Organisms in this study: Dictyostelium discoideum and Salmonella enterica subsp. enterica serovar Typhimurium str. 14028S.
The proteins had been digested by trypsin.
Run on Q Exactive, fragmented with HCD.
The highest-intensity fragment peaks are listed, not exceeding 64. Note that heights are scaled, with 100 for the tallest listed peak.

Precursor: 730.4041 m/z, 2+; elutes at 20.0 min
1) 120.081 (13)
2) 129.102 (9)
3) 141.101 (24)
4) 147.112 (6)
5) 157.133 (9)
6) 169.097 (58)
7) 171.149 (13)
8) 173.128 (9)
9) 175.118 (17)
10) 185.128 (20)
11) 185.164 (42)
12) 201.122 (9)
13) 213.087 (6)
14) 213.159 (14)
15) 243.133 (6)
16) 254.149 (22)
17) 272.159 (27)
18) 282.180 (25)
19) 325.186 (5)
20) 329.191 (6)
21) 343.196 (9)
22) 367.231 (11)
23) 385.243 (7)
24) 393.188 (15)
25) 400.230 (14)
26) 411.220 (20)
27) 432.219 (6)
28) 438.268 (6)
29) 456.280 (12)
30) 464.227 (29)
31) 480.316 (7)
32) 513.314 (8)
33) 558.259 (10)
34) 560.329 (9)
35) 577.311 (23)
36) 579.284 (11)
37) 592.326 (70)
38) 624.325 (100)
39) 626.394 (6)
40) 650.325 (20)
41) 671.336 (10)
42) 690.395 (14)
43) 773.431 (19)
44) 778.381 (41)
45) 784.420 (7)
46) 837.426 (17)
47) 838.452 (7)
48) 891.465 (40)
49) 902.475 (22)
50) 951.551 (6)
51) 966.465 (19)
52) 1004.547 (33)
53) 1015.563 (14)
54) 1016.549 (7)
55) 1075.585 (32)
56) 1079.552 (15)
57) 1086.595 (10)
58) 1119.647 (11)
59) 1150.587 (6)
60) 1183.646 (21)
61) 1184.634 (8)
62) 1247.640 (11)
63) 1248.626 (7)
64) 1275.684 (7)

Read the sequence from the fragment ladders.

The precursor m/z of 730.4041 at charge 2+ translates to a neutral mass of 1458.794 Da.

y ions, from the C-terminus, starting at water plus a proton (19.018):
y1 175.118: +156.100 = R
y3 393.188: +218.070 = possibly A + M(+15.99), or M + S
y4 464.227: +71.039 = A
y5 577.311: +113.084 = L/I
y6 690.395: +113.084 = L/I
y7 837.426: +147.031 = M(+15.99)
y8 966.465: +129.039 = E
y9 1079.552: +113.087 = L/I
y10 1150.587: +71.035 = A
y11 1247.640: +97.053 = P
Subtract the last y ion from the whole peptide (MH+): 212.16 = possibly L/I + V

Together the steps give <gap 212.16>PALEM[+15.9949]LLA<gap 218.070>R, with each open stretch written as its mass. Any L could be I.

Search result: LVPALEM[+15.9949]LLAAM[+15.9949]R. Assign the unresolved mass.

212.16: LV, 212.152 by calculation
218.070: AM[+15.9949], 218.073 by calculation
Its calculated mass is 1458.794 Da, and the precursor gives 1458.794.

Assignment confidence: 99%
Peaks accounted for:
* 175.12 = y1
* 393.19 = y3
* 464.23 = y4
* 577.31 = y5
* 690.40 = y6
* 837.43 = y7
* 966.47 = y8
* 1079.55 = y9
* 1150.59 = y10
* 1247.64 = y11
* 624.33 = y11++
* 213.16 = b2
* 329.19 = y3-CH4SO
* 400.23 = y4-CH4SO
* 513.31 = y5-CH4SO
* 626.39 = y6-CH4SO
* 773.43 = y7-CH4SO
* 902.48 = y8-CH4SO
* 1086.60 = y10-CH4SO
* 1183.65 = y11-CH4SO
* 592.33 = y11-CH4SO++
* 185.16 = a2
* 282.18 = internal-PAL
* 411.22 = internal-PALE
* 558.26 = internal-PALEM[+15.9949]
* 671.34 = internal-PALEM[+15.9949]L